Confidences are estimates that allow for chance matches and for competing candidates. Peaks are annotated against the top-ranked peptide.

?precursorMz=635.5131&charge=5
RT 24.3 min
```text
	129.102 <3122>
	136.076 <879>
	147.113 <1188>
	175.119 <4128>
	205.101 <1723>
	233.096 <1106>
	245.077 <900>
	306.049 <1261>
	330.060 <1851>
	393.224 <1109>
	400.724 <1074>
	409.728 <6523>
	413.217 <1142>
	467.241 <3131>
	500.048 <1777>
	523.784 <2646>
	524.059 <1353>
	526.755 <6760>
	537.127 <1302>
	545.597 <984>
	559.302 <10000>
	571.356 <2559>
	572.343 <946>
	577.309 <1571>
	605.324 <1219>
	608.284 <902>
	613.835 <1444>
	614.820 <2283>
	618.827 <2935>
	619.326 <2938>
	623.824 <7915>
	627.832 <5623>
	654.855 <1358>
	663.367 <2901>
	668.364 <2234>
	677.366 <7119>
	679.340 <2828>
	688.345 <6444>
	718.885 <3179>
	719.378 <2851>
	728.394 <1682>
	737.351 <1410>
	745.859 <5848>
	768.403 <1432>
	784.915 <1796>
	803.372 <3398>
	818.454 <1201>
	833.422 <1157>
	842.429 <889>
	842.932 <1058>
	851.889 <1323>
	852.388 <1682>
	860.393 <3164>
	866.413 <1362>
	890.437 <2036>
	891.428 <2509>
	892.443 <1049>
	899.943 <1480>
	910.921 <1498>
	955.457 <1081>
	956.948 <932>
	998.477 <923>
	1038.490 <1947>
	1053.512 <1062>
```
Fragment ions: y1 (175.119); y6 (818.454); y6++ (409.728); y7++ (467.241); y8++ (523.784); y9++ (559.302); y10++ (623.824); y11++ (688.345); y12++ (745.859); y13++ (803.372); y14++ (860.393); y15++ (910.921); b2++ (129.102); b11++ (577.309); b12++ (627.832); b13++ (677.366); b15++ (784.915); b16++ (842.429); b17++ (899.943); y6-H2O++ (400.724); y10-H2O++ (614.820); y11-H2O++ (679.340); y12-NH3++ (737.351); b12-H2O++ (618.827); b13-H2O++ (668.364); b14-H2O++ (718.885); b14-NH3++ (719.378); b16-H2O++ (833.422); b17-NH3++ (891.428); b18-H2O++ (955.457); int DE (245.077); b12-H2O++ isotope (619.326); b16++ isotope (842.932)
What it could be:
  KKASNGNARPETVTNDDEEALDEETKRR [secure, 99%]
Cleavages seen: 14 of 27
Protein: RNA-binding protein 25 (RBM25, P49756)
Position in protein: 176-203
Protein's organism: Homo sapiens
Neutral mass: 3172.529 Da

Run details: The sample analysed here came from Homo sapiens. Sample details: clinical group: histologically normal; time: fetal; material: ovary; extract: basic reversed-phase peptide fractionation; method: basic reversed-phase fractionation, LTQ Orbitrap Elite; fraction: 03. Proteolysis was carried out with trypsin. MS/MS fragmentation: HCD.